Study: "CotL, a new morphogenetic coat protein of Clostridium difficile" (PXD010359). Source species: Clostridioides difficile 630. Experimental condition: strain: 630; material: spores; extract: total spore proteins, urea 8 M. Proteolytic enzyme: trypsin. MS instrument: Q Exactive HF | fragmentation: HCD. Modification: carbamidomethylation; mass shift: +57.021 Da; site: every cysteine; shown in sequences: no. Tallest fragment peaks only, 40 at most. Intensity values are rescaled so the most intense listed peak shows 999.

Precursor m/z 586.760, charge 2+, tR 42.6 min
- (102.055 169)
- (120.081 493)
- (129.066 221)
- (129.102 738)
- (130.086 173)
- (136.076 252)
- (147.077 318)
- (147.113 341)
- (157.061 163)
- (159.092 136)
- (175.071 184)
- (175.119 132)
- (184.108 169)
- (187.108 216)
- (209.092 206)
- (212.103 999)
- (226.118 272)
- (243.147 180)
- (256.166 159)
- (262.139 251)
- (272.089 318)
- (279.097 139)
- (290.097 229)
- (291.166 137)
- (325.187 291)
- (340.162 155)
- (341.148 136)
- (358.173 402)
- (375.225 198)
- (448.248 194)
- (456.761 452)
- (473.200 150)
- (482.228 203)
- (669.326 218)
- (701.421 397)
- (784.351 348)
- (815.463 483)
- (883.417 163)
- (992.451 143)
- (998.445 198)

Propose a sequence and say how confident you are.
SSDVDYMIDK, 99%

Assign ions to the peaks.
147.113 (y1+), 262.139 (y2+), 375.225 (y3+), 669.326 (y5+), 784.351 (y6+), 883.417 (y7+), 998.445 (y8+), 175.071 (b2+), 290.097 (b3+), 129.102 (y1-H2O+), 130.086 (y1-NH3+), 157.061 (b2-H2O+), 272.089 (b3-H2O+), 147.077 (a2+), 136.076 (immonium Y)

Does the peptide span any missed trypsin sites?
No.

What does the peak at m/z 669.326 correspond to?
What appears at m/z 669.326 is y5+, namely the last 5 residues (YMIDK), charge 1+.

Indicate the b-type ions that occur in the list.
b2 and b3.